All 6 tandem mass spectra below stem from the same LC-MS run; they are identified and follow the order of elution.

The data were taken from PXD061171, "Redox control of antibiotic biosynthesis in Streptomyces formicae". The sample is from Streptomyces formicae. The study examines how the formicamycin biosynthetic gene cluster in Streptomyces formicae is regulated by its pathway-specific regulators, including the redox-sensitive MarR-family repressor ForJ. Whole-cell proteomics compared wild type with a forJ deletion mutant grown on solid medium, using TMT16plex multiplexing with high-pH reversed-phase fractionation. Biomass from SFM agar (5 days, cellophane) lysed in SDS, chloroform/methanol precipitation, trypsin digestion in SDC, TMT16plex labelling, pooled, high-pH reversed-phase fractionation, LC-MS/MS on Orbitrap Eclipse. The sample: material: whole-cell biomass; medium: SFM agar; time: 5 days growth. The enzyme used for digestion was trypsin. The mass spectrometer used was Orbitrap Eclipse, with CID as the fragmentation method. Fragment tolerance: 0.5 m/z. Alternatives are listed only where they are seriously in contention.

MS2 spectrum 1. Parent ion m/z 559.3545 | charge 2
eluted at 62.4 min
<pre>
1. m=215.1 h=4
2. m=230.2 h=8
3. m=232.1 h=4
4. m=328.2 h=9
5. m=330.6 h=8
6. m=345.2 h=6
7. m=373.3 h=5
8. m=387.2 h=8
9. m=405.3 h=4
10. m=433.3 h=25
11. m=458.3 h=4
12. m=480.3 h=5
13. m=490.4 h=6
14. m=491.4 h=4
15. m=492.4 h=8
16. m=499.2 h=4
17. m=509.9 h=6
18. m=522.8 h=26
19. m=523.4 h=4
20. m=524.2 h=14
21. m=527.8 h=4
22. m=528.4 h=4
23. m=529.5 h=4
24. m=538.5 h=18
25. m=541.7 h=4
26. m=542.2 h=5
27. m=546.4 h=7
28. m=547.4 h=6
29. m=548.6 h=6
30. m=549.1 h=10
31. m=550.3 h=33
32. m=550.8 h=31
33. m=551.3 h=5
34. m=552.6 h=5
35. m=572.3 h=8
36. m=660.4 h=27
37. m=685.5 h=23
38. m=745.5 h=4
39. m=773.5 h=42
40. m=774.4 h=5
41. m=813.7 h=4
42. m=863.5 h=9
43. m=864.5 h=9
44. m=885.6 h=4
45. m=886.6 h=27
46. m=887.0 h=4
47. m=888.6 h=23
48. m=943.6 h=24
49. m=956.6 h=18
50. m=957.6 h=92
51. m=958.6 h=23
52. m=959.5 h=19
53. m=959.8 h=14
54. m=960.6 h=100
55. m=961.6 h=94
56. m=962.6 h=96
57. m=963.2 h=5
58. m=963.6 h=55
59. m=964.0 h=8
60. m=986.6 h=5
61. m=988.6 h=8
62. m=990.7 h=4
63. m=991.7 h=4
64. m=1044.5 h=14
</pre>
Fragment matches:
| m/z | ion |
|---|---|
| 215.1 | y(2)-NH3 |
| 232.1 | y(2) |
| 328.2 | y(3)-NH3 |
| 345.2 | y(3) |
| 405.3 | a(1) |
| 433.3 | b(1) |
| 458.3 | y(4) |
| 528.4 | b(2)-H2O |
| 529.5 | b(2)-NH3 |
| 546.4 | b(2) |
| 550.3 | precursor-H2O^2 |
| 572.3 | y(5) |
| 660.4 | b(3) |
| 685.5 | y(6) |
| 745.5 | a(4) |
| 773.5 | b(4) |
| 774.4 | b(4) iso1 |
| 886.6 | b(5) |
| 943.6 | b(6) |
Putative peptide: [TMTpro]-QINIIGR
Chance of being right: 99%
Next best: -
Modifications: a TMTpro tag on the N-terminus
Chemical formula: C43[13C]7H89N13[15N]2O13
Calculated mass: 1116.6940 Da
Cleavages seen: 6 of 6
Order not shown by the fragments: none

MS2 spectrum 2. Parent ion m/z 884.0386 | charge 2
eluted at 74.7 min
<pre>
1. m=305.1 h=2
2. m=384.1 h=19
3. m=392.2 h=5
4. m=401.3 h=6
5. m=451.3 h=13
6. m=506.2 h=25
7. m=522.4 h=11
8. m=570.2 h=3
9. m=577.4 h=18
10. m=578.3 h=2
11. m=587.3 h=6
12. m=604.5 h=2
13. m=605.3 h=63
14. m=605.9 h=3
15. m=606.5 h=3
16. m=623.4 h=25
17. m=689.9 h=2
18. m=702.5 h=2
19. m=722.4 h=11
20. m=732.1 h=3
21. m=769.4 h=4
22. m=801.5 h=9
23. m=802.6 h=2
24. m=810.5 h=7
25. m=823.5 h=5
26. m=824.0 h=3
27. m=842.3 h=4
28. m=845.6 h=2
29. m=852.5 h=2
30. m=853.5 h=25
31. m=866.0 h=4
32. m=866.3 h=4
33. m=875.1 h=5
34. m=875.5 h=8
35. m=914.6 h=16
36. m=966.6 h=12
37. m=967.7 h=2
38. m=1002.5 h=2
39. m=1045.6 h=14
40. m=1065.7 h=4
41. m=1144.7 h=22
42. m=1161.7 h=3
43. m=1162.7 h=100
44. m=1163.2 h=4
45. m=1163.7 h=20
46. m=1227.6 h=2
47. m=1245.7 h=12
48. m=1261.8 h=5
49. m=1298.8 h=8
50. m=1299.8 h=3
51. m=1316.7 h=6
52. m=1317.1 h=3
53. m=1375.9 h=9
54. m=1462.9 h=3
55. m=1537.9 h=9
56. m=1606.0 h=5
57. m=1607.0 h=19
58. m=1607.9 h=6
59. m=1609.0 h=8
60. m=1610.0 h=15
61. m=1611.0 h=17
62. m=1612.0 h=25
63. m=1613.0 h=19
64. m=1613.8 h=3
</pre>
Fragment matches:
| m/z | ion |
|---|---|
| 392.2 | b(1) |
| 451.3 | y(1) |
| 506.2 | b(2) |
| 522.4 | y(2) |
| 577.4 | a(3) |
| 587.3 | b(3)-H2O |
| 605.3 | b(3) |
| 623.4 | y(3) |
| 702.5 | b(4) |
| 722.4 | y(4) |
| 801.5 | b(5) |
| 802.6 | b(5) iso1 |
| 853.5 | y(5) |
| 875.1 | precursor-H2O^2 |
| 914.6 | b(6) |
| 966.6 | y(6) |
| 967.7 | y(6) iso1 |
| 1045.6 | b(7) |
| 1065.7 | y(7) |
| 1144.7 | b(8) |
| 1162.7 | y(8) |
| 1227.6 | b(9)-H2O |
| 1245.7 | b(9) |
| 1261.8 | y(9) |
| 1298.8 | b(10)-H2O |
| 1316.7 | b(10) |
| 1375.9 | y(10) |
Putative peptide: [TMTpro]-SNVPVIMVTAK[TMTpro]
Chance of being right: 99%
Next best: -
Modifications: a TMTpro tag on the N-terminus and a TMTpro tag on K11
Chemical formula: C67[13C]14H141N15[15N]4O21S
Calculated mass: 1766.0621 Da
Cleavages seen: 10 of 10
Order not shown by the fragments: none

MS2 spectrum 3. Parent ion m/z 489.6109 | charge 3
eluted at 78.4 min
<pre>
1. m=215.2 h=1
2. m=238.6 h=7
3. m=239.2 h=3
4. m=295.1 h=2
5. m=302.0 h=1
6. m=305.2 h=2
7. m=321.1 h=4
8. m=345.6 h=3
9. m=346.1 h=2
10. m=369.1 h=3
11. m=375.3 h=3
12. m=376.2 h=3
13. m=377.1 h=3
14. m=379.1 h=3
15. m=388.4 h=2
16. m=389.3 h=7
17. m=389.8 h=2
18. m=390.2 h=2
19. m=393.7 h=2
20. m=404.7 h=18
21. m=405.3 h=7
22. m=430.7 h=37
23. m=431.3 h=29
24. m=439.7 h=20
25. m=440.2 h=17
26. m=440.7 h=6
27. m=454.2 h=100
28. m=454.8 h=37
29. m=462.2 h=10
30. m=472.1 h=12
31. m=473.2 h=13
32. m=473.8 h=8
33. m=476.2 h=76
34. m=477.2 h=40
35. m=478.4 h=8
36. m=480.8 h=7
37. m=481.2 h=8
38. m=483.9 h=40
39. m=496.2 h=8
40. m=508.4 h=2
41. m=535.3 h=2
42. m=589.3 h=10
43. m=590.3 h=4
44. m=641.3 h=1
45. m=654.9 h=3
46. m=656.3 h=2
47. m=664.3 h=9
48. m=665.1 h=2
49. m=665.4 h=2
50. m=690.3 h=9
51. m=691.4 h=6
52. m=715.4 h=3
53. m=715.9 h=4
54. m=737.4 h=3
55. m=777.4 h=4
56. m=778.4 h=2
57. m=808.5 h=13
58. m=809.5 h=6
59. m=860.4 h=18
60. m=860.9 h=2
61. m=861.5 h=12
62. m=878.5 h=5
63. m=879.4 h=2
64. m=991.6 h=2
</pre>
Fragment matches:
| m/z | ion |
|---|---|
| 238.6 | y(4)^2 |
| 345.6 | y(6)^2 |
| 379.1 | y(3) |
| 430.7 | b(5)-H2O^2 |
| 439.7 | b(5)^2 |
| 476.2 | y(4) |
| 483.9 | precursor-H2O^3 |
| 496.2 | b(6)^2 |
| 589.3 | y(5) |
| 590.3 | y(5) iso1 |
| 664.3 | b(3) |
| 665.1 | b(3) iso1 |
| 690.3 | y(6) |
| 777.4 | b(4) |
| 778.4 | b(4) iso1 |
| 860.4 | b(5)-H2O |
| 878.5 | b(5) |
| 879.4 | b(5) iso1 |
| 991.6 | b(6) |
Putative peptide: [TMTpro]-TEELTLPGFR
Chance of being right: 99%
Next best: -
Modifications: a TMTpro tag on the N-terminus
Chemical formula: C60[13C]7H108N14[15N]2O20
Calculated mass: 1465.8101 Da
Cleavages seen: 5 of 9
Order not shown by the fragments: T1-E3, G8-R10

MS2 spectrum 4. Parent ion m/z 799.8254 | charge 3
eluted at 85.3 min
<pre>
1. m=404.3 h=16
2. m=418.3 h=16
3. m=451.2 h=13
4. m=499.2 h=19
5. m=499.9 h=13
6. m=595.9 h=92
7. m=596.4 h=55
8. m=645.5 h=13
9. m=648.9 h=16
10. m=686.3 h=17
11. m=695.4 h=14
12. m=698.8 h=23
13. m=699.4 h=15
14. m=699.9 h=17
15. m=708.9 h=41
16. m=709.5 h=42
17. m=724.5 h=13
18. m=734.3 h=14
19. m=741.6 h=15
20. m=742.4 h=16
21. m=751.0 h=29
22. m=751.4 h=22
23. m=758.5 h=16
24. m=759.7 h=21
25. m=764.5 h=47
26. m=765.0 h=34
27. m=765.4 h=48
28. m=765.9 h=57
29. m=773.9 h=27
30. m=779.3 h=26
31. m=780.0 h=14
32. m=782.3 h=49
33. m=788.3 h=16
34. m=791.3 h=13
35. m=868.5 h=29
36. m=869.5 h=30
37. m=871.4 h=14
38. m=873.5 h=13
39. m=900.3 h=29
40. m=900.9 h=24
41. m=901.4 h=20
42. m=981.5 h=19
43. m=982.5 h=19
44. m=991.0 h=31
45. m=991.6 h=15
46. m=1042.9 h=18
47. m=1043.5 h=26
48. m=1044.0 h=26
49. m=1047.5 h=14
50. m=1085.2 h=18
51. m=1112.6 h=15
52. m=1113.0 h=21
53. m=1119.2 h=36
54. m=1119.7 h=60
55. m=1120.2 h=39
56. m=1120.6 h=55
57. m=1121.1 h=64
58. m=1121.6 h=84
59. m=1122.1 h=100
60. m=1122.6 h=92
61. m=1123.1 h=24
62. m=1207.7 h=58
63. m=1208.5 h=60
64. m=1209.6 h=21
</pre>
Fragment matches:
| m/z | ion |
|---|---|
| 418.3 | b(1) |
| 595.9 | b(6)^2 |
| 645.5 | b(4) |
| 708.9 | b(8)^2 or b(15)^3 |
| 758.5 | b(5) |
| 765.9 | b(9)^2 |
| 868.5 | y(8) |
| 981.5 | y(9) |
| 991.0 | y(16)^2 |
| 1112.6 | b(16)^2 |
| 1207.7 | y(11) |
Putative peptide: [TMTpro]-IGGLLK[TMTpro]PELPHGFVGVR
Chance of being right: 90%
Next best: -
Modifications: a TMTpro tag on the N-terminus and a TMTpro tag on K6
Chemical formula: C100[13C]14H187N25[15N]4O26
Calculated mass: 2396.4553 Da
Cleavages seen: 7 of 16
Order not shown by the fragments: G2-L4, P7-E8, P10-V16

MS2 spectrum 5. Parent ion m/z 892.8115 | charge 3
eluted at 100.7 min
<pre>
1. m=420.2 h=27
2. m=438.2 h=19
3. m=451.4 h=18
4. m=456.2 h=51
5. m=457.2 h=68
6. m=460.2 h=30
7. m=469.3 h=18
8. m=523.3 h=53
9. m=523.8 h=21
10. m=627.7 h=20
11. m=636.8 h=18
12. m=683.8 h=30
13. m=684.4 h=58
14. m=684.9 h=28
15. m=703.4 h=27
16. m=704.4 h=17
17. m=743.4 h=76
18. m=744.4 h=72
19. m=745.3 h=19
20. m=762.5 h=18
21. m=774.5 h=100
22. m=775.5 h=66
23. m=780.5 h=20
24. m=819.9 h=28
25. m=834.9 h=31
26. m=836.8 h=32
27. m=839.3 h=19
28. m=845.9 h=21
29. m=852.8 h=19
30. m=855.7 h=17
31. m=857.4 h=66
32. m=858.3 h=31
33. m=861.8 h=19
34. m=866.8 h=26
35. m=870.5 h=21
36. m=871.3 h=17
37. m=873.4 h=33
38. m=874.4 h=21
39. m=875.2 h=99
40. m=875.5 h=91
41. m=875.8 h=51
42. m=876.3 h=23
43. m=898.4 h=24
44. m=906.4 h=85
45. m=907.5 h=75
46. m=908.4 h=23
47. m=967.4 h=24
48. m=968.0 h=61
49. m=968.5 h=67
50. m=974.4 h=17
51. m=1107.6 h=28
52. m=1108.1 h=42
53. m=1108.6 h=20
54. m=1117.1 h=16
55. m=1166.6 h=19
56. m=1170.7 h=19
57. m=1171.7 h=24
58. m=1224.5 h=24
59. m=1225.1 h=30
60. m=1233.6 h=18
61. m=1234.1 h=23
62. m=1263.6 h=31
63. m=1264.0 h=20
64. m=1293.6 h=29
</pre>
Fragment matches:
| m/z | ion |
|---|---|
| 703.4 | b(4) or y(13)^2 |
| 743.4 | y(7) |
| 774.5 | b(5) |
| 836.8 | b(13)^2 |
| 906.4 | y(8) |
| 968.0 | b(15)^2 |
| 1170.7 | b(8) |
Putative peptide: [TMTpro]-VEAVAPWLTIDGDVYPTVVDGR
Chance of being right: 90%
Next best: -
Modifications: a TMTpro tag on the N-terminus
Chemical formula: C116[13C]7H191N27[15N]2O37
Calculated mass: 2675.4131 Da
Cleavages seen: 5 of 21
Order not shown by the fragments: V1-A5, P6-L8, T9-D13, P16-R22

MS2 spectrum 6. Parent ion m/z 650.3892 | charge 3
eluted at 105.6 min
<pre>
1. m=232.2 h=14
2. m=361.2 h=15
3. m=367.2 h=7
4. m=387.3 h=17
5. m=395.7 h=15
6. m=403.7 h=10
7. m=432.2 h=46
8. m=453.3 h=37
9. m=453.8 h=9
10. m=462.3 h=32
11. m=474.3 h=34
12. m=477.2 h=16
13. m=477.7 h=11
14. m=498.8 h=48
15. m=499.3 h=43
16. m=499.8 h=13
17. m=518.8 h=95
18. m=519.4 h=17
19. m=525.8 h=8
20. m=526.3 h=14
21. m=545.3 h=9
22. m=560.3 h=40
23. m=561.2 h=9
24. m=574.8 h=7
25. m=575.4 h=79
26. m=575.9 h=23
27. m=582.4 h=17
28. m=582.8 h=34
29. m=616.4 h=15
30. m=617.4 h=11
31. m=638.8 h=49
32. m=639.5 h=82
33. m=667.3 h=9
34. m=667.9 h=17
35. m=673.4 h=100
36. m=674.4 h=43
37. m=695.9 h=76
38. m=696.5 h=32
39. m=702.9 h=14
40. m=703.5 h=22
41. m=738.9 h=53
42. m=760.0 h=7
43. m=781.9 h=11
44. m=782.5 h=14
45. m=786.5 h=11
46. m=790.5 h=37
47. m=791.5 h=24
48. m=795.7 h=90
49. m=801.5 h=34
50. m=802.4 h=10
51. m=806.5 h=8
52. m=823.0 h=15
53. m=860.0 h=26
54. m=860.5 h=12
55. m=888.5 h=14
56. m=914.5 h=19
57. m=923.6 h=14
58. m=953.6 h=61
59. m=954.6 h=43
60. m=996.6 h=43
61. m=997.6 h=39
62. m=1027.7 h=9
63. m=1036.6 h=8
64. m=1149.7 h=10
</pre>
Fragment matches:
| m/z | ion |
|---|---|
| 367.2 | b(4)^2 |
| 387.3 | y(3) |
| 474.3 | y(4) |
| 498.8 | y(10)^2 |
| 525.8 | b(7)^2 |
| 545.3 | y(5) |
| 582.8 | b(8)^2 |
| 616.4 | y(6) |
| 638.8 | b(9)^2 |
| 667.3 | b(10)^2 |
| 673.4 | y(7) |
| 674.4 | y(7) iso1 |
| 702.9 | b(11)^2 |
| 738.9 | b(12)^2 |
| 781.9 | b(13)^2 |
| 786.5 | y(8) |
| 790.5 | b(5) |
| 791.5 | b(5) iso1 |
| 953.6 | b(6) |
| 954.6 | b(6) iso1 |
| 996.6 | y(10) |
Putative peptide: [TMTpro]-LPFAGYPLIGAASVLR
Chance of being right: 99%
Next best: -
Modifications: a TMTpro tag on the N-terminus
Chemical formula: C87[13C]7H150N20[15N]2O22
Calculated mass: 1948.1471 Da
Cleavages seen: 10 of 15
Order not shown by the fragments: L1-A4, V14-R16